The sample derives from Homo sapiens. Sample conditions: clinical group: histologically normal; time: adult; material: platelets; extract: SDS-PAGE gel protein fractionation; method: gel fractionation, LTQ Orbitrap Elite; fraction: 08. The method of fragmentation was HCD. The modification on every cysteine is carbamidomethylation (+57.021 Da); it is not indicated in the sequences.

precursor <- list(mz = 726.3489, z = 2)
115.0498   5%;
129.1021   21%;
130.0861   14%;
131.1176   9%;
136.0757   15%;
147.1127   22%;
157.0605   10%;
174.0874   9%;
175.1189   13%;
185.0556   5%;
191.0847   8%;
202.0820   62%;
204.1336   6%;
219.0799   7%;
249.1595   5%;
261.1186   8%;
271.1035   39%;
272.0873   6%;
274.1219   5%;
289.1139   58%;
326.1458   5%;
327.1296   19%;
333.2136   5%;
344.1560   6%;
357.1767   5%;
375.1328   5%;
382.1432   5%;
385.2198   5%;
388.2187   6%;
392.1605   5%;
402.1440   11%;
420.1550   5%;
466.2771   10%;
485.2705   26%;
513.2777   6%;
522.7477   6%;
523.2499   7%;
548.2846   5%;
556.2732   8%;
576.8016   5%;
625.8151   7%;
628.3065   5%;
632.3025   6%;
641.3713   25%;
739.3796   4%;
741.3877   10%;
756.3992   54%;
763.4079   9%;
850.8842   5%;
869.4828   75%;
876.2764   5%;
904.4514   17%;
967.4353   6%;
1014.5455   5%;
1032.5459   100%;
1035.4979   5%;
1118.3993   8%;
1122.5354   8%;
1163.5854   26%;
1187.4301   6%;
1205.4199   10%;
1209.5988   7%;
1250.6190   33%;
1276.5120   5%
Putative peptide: SNSMYIDRPPSGK
Estimated confidence: 99%
PTMs: none | Error: -2.9 ppm | Protein: Lymphocyte cytosolic protein 2 (LCP2, Q13094) | Residues: 169-181
Annotation: y1 +K = 147.11; y2 +G = 204.13; y4 +PS = 388.22; y5 +P = 485.27; y6 +R = 641.37; y7 +D = 756.40; y8 +I = 869.48; y9 +Y = 1032.55; y10 +M = 1163.59; y11 +S = 1250.62; y11^2+ = 625.82; b2 +SN = 202.08; b3 +S = 289.11; b4 +M = 420.16; b8 = 967.44; y1-H2O = 129.10; y1-NH3 = 130.09; y7-NH3 = 739.38; b2-NH3 = 185.06; b3-H2O = 271.10; b3-NH3 = 272.09; b4-H2O = 402.14; a2 = 174.09; a3 = 261.12; a4 = 392.16; internal SM-CO = 191.08; internal SM = 219.08; internal SMY = 382.14; internal IDR = 385.22; internal YIDR = 548.28; Imm-Y = 136.08